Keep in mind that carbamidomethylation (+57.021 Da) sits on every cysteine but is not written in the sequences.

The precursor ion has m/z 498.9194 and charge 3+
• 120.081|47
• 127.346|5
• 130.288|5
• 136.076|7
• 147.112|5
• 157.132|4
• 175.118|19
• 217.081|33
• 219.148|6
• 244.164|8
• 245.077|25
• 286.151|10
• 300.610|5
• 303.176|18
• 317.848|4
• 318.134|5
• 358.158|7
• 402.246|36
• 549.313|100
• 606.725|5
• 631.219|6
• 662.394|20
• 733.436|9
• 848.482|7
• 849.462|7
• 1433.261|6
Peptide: DEISTTDAIFVQR 0.99
Mods: none
Elemental formula: C64H103N17O24
Calculated mass: 1493.7362 Da
Mass error: +0.1 ppm
Share of listed intensity explained: 79%
Bond coverage: 8 of 12
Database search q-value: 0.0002
Marked peaks:
y1 +R 175.118
y2 +Q 303.176
y3 +V 402.246
y4 +F 549.313
y5 +I 662.394
y6 +A 733.436
b2 +DE 245.077
b3 +I 358.158
y2-NH3 286.151
a2 217.081
Imm-F 120.081

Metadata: Species of origin: Homo sapiens. Recorded for this sample: material: L-PRF conditioned medium; extract: conditioned medium, 3 kDa ultrafiltration. The proteins underwent trypsin digestion. Acquired on LTQ Orbitrap Elite with HCD.